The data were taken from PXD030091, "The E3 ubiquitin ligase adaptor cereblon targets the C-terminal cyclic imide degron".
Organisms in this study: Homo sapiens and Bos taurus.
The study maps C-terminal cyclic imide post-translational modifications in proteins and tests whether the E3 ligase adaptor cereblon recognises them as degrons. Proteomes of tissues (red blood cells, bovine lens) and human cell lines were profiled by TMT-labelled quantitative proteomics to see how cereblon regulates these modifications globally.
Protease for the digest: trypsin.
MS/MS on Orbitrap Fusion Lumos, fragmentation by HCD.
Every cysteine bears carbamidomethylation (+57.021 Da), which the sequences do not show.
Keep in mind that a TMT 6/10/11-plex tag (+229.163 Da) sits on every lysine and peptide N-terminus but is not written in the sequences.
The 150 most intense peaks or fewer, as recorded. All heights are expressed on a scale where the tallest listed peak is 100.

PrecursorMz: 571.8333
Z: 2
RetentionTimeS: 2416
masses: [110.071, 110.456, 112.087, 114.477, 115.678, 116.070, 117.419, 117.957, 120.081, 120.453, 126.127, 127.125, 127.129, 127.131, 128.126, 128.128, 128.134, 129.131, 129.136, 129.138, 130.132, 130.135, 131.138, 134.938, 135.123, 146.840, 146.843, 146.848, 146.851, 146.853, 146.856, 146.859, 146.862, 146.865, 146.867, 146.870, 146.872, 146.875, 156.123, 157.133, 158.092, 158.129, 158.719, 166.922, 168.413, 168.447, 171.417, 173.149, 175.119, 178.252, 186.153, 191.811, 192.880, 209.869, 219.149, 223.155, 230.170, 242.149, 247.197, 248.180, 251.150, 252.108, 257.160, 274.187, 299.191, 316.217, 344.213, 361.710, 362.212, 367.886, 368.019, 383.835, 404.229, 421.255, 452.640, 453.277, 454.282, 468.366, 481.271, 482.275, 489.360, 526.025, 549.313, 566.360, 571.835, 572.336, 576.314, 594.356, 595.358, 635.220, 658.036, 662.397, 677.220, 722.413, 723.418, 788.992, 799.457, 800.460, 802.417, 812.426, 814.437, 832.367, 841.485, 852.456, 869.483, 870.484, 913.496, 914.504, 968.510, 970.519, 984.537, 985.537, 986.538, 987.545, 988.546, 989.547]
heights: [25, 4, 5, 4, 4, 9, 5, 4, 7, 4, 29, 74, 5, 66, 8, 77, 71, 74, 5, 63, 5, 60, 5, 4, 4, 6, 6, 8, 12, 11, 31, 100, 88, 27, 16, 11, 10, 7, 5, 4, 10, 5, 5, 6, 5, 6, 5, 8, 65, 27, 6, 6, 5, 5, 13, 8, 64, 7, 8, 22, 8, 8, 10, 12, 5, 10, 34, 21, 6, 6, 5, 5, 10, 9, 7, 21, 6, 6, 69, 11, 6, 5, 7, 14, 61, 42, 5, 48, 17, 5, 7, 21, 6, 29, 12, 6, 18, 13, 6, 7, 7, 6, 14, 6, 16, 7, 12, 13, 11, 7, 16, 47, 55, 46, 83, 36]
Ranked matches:
1. NHLQFVR 99%
Monoisotopic mass: 1141.6559 Da; Error: -3.4 ppm; Share of listed intensity explained: 57%; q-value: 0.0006; Taxon: Bos taurus; Measured neutral mass: 1141.652 Da; Order not shown by the fragments: none
Peak annotations:
reporter ion: 128.128
reporter ion: 127.125
reporter ion: 129.131
reporter ion: 128.134
b2: 481.271
reporter ion: 127.131
y1: 175.119
intact tag: 230.170
reporter ion: 129.138
parent^2: 571.835
reporter ion: 130.135
b3: 594.356
parent^2 isotope: 572.336
b1: 344.213
b4: 722.413
reporter ion: 126.127
Imm-H: 110.071
a2: 453.277
b4^2: 361.710
y5: 662.397
y6: 799.457
b3 isotope: 595.358
b5: 869.483
a5: 841.485
a3: 566.360
y6 isotope: 800.460
y2: 274.187
b4 isotope: 723.418
b2 isotope: 482.275
y3-NH3: 404.229
y2-NH3: 257.160
a1: 316.217
y1-NH3: 158.092
y3: 421.255
reporter ion: 128.126
y4: 549.313
Imm-F: 120.081
b5 isotope: 870.484
a2 isotope: 454.282
b4^2 isotope: 362.212
b5-NH3: 852.456
reporter ion: 129.136
reporter ion: 130.132
reporter ion: 131.138
reporter ion: 127.129
Imm-R-NH3: 112.087